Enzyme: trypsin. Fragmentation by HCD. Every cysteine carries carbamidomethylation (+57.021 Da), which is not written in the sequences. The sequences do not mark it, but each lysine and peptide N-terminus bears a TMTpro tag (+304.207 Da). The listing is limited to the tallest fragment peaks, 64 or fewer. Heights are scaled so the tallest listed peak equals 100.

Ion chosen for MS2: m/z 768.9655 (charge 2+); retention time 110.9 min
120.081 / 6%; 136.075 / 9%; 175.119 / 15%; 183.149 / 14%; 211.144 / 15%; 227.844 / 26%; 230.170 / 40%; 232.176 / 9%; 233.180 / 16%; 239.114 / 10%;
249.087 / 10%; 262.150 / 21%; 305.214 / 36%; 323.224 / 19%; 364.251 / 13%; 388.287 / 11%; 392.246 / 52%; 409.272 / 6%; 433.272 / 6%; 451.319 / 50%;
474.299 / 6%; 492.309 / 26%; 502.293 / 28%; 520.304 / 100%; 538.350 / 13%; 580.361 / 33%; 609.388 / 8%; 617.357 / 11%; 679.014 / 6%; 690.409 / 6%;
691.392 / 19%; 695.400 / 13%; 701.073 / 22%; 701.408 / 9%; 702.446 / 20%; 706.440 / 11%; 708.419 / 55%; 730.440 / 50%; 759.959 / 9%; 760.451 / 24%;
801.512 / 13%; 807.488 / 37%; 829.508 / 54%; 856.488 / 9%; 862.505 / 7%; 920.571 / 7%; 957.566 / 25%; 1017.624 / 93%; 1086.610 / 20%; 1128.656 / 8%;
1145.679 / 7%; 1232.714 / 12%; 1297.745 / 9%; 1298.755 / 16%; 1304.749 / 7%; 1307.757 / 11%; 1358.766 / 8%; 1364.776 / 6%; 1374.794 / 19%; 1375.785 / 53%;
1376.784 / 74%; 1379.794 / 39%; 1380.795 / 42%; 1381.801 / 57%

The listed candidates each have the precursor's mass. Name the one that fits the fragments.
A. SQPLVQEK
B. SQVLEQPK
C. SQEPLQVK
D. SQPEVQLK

Option A. Matches among the b and y ions: 14 for A, 6 for B, 6 for C and 8 for D.

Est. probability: 0.99
Ions assigned: y1 +K 451.32, y2 +E 580.36, y3 +Q 708.42, y4 +V 807.49, y5 +L 920.57, y6 +P 1017.62, y7 +Q 1145.68, b1 +S 392.25, b2 +Q 520.30, b3 +P 617.36, b4 +L 730.44, b5 +V 829.51, b6 +Q 957.57, b7 +E 1086.61, y3-H2O 690.41, y3-NH3 691.39, y7-NH3 1128.66, b2-H2O 502.29, a1 364.25, a2 492.31, a4 702.45, a5 801.51, precursor-H2O++ 759.96, precursor-NH3++ 760.45, internal PL-CO 183.15, internal PL 211.14, tag ion 305.21